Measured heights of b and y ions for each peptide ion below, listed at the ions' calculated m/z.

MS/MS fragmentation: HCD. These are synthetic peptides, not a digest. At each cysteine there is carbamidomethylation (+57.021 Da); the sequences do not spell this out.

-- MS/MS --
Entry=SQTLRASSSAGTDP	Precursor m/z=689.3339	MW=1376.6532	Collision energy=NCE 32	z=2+
116.071[100] [y(1)] 216.098[26] [b(2)] 231.098[63] [y(2)] 317.146[6] [b(3)]
332.145[2] [y(3)] 389.167[2] [y(4)] 416.220[1] [b(8)++] 459.736[2] [b(9)++]
460.204[1] [y(5)] 523.765[3] [b(11)++] 574.289[2] [b(12)++] 586.331[10] [b(5)]
631.802[3] [b(13)++] 657.368[7] [b(6)] 744.400[16] [b(7)] 831.432[18] [b(8)]
918.464[26] [b(9)] 948.438[2] [y(10)] 989.501[35] [b(10)] 1046.522[21] [b(11)]
1061.522[1] [y(11)] 1147.570[31] [b(12)] 1162.570[8] [y(12)] 1262.597[81] [b(13)]

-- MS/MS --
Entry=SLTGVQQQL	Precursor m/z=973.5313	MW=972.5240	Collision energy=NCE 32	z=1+
132.102[14] [y(1)] 201.123[67] [b(2)] 260.160[56] [y(2)] 302.171[46] [b(3)]
359.193[100] [b(4)] 388.219[32] [y(3)] 458.261[99] [b(5)] 516.278[20] [y(4)]
586.320[39] [b(6)] 672.367[2] [y(6)] 714.378[32] [b(7)] 773.415[7] [y(7)]
842.437[12] [b(8)]

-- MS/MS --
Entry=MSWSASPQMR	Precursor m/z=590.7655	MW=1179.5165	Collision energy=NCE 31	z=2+
175.119[6] [y(1)] 219.080[10] [b(2)] 306.159[2] [y(2)] 309.655[1] [y(5)++]
405.159[3] [b(3)] 434.218[2] [y(3)] 481.729[2] [y(8)++] 492.191[2] [b(4)]
531.271[38] [y(4)] 618.303[47] [y(5)] 689.340[53] [y(6)] 776.372[100] [y(7)]
962.451[26] [y(8)] 1049.483[18] [y(9)]

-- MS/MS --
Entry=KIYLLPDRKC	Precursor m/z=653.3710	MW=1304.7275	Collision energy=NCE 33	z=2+
179.048[13] [y(1)] 242.186[11] [b(2)] 307.143[3] [y(2)] 338.166[3] [y(5)++]
394.708[5] [y(6)++] 405.250[8] [b(3)] 451.250[1] [y(7)++] 463.245[17] [y(3)]
518.334[9] [b(4)] 532.781[8] [y(8)++] 564.350[2] [b(9)++] 578.271[3] [y(4)]
589.324[2] [y(9)++] 631.418[9] [b(5)] 675.324[100] [y(5)] 788.408[42] [y(6)]
843.497[1] [b(7)] 901.492[30] [y(7)] 999.599[3] [b(8)] 1064.556[67] [y(8)]
1127.693[1] [b(9)] 1177.640[15] [y(9)]

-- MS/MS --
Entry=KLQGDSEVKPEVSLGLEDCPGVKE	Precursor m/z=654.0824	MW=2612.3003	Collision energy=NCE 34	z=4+
148.060[59] [y(1)] 242.186[9] [b(2)] 265.153[24] [y(5)++] 276.155[97] [y(2)]
345.168[7] [y(6)++] 370.245[10] [b(3)] 375.224[8] [y(3)] 402.681[2] [y(7)++]
427.266[2] [b(4)] 432.245[14] [y(4)] 466.581[3] [b(13)+++] 467.203[2] [y(8)++]
493.269[3] [b(9)++] 523.282[6] [b(15)+++] 523.745[5] [y(9)++] 529.298[100] [y(5)]
542.293[15] [b(5)] 552.255[2] [y(10)++] 606.317[13] [b(11)++] 629.325[5] [b(6)]
655.851[17] [b(12)++] 689.329[27] [y(6)] 699.367[39] [b(13)++] 755.909[8] [b(14)++]
758.368[15] [b(7)] 784.420[36] [b(15)++] 804.356[40] [y(7)] 840.962[13] [b(16)++]
857.436[40] [b(8)] 905.483[6] [b(17)++] 933.398[35] [y(8)] 962.997[11] [b(18)++]
985.531[11] [b(9)] 1043.012[5] [b(19)++] 1046.482[5] [y(9)] 1103.504[10] [y(10)]

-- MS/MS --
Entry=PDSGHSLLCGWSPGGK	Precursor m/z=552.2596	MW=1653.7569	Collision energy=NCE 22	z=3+
147.113[6] [y(1)] 213.087[15] [b(2)] 247.603[10] [b(5)++] 261.156[6] [y(3)]
291.119[19] [b(6)++] 316.164[6] [y(6)++] 344.674[6] [y(7)++] 347.661[59] [b(7)++]
358.208[37] [y(4)] 404.203[96] [b(8)++] 424.690[62] [y(8)++] 445.241[41] [y(5)]
481.232[31] [y(9)++] 484.219[66] [b(9)++] 494.199[13] [b(5)] 512.729[18] [b(10)++]
537.774[9] [y(10)++] 605.769[18] [b(11)++] 631.320[26] [y(6)] 649.285[15] [b(12)++]
688.341[100] [y(7)] 694.315[24] [b(7)] 721.846[31] [y(14)++] 779.359[40] [y(15)++]
807.400[30] [b(8)] 848.372[86] [y(8)] 961.456[28] [y(9)] 967.430[7] [b(9)]

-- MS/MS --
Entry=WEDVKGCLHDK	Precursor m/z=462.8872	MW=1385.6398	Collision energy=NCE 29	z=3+
147.113[25] [y(1)] 200.103[1] [y(3)++] 256.645[1] [y(4)++] 262.140[30] [y(2)]
316.129[7] [b(2)] 365.171[9] [y(6)++] 399.199[26] [y(3)] 429.219[37] [y(7)++]
431.156[4] [b(3)] 478.753[60] [y(8)++] 512.283[14] [y(4)] 536.266[44] [y(9)++]
563.261[1] [b(9)++] 600.788[66] [y(10)++] 620.774[3] [b(10)++] 672.313[9] [y(5)]
715.341[2] [b(6)] 729.335[100] [y(6)] 857.430[22] [y(7)] 956.498[1] [y(8)]

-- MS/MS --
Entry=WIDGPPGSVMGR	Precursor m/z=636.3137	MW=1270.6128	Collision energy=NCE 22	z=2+
175.119[1] [y(1)] 232.140[2] [y(2)] 300.171[39] [b(2)] 363.181[3] [y(3)]
400.708[10] [y(8)++] 415.198[15] [b(3)] 429.219[1] [y(9)++] 462.249[2] [y(4)]
472.219[9] [b(4)] 486.732[4] [y(10)++] 543.274[1] [y(11)++] 549.281[1] [y(5)]
569.272[3] [b(5)] 606.303[4] [y(6)] 703.356[9] [y(7)] 800.408[27] [y(8)]
857.430[28] [y(9)] 909.446[1] [b(9)] 972.457[100] [y(10)] 1040.487[1] [b(10)]
1085.541[5] [y(11)]

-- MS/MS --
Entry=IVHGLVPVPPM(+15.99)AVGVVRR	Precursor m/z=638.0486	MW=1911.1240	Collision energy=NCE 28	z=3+
175.119[12] [y(1)] 213.160[10] [b(2)] 350.219[27] [b(3)] 407.240[30] [b(4)]
520.324[23] [b(5)] 549.316[24] [y(10)++] 619.393[24] [b(6)] 647.377[100] [y(12)++]
696.911[34] [y(13)++] 753.453[15] [y(14)++] 781.964[79] [y(15)++] 850.493[25] [y(16)++]